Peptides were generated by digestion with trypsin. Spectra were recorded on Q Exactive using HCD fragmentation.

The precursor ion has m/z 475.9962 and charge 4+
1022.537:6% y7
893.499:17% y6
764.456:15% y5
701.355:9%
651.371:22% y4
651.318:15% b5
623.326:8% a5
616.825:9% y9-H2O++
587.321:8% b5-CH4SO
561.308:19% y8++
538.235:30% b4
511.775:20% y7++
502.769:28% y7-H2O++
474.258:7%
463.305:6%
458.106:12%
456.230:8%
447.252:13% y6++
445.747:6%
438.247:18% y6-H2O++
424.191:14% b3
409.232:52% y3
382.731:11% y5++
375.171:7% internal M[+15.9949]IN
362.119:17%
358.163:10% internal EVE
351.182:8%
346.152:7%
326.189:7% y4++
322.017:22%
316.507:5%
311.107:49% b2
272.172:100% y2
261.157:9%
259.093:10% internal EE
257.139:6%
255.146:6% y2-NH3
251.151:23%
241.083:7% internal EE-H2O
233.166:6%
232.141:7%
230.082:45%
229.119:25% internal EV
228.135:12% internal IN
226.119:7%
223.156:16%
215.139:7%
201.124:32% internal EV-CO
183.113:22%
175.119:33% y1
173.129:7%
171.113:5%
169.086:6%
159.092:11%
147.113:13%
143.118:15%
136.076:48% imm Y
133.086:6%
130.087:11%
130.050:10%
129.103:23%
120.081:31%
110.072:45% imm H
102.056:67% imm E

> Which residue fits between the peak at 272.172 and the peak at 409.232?
A residue mass of 137.059, that of histidine (H), matches the observed gap of 137.060.

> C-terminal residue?
R, arginine.

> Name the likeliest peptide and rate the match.
YM[+15.9949]INLEVEELK[+114.0429]HPR
Reliability: high, 99%
Competing matches: nothing close

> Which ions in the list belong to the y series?
y1, y2, y3, y4, y5, y6, y7 and y8.